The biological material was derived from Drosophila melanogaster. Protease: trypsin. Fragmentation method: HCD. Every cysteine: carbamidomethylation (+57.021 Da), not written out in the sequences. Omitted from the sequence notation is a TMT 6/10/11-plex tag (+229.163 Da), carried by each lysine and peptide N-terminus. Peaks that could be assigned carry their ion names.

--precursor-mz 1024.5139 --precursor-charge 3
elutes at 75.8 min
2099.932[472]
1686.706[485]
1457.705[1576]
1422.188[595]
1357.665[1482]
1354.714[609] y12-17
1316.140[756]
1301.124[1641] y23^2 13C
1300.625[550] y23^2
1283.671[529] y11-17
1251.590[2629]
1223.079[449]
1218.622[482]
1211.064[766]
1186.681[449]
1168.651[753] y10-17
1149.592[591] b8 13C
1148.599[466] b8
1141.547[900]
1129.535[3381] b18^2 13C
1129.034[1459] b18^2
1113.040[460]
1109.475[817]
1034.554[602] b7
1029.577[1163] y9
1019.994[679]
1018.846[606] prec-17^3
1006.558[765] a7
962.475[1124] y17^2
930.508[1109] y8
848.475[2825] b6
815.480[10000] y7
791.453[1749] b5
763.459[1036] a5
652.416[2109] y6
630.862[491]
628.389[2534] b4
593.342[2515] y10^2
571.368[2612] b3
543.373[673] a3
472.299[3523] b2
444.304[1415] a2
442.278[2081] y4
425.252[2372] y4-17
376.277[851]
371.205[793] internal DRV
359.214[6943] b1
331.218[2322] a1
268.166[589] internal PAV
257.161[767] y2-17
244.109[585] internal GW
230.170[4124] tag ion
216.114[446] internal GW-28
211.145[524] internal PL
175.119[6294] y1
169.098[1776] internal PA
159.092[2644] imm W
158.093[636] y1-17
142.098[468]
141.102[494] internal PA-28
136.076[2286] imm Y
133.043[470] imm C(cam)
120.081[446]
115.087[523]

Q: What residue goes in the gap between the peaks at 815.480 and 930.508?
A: The gap equals 115.028 and corresponds to aspartate (D), which has a residue mass of 115.027.

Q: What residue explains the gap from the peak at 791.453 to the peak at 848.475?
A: The separation is 57.022, consistent with glycine (G) at residue mass 57.021.

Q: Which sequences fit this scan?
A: EIVGYGWNGTACYADRVDYPLPAVR
How sure: confident, 99%
Other contenders: -

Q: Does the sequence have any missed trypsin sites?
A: 1 found, after R16.

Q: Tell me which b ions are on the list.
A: b1, b2, b3, b4, b5, b6, b7, b8 and b18.